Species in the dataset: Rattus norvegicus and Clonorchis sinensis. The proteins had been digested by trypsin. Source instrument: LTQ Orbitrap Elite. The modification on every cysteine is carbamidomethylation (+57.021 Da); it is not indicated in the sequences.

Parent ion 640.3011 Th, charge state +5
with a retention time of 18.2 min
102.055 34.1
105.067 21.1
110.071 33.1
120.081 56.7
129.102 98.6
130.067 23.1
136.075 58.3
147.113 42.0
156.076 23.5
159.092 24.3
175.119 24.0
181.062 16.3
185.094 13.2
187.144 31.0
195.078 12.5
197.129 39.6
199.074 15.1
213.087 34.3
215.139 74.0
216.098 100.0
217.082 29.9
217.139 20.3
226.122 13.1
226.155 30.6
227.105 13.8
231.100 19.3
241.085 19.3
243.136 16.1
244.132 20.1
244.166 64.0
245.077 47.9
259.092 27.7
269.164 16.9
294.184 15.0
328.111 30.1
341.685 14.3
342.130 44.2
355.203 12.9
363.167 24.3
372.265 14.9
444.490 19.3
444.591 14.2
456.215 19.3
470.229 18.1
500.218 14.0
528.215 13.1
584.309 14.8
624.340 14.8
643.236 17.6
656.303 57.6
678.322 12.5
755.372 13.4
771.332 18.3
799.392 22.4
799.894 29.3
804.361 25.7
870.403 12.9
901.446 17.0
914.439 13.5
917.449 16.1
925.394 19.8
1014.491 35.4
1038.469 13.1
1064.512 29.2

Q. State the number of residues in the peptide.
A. Its length is 26 residues.

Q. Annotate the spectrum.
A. 147.113: y(1) | 244.166: y(2) | 372.265: y(3) | 917.449: y(7) | 1014.491: y(8) | 799.392: y(13)^2 | 914.439: y(15)^2 | 226.155: b(2) | 355.203: b(3) | 470.229: b(4) | 656.303: b(5) | 755.372: b(6) | 870.403: b(7) | 500.218: b(8)^2 | 129.102: y(1)-H2O | 105.067: b(2)-NH3^2 | 227.105: b(4)-NH3^2 | 342.130: int PED | 584.309: int PDDKK | 643.236: int PEDWD | 771.332: int PEDWDK | 102.055: imm(E) | 159.092: imm(W) | 799.894: y(13)^2 13C

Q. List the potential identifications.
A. KPEDWVDEEEIDDPDDKKPEDWDKPK, 99%

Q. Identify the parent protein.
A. Calreticulin (CLF_112574, G7YWM1, Clonorchis sinensis), residues 344 to 369; it is shared, with other genes numbering 2.

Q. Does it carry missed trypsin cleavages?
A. missed=1; after K17.

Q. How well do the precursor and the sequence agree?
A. Calculated m/z: 640.2945; error: +10.3 ppm.

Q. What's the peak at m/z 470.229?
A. m/z 470.229: b(4), the first 4 residues (KPED), charge 1+.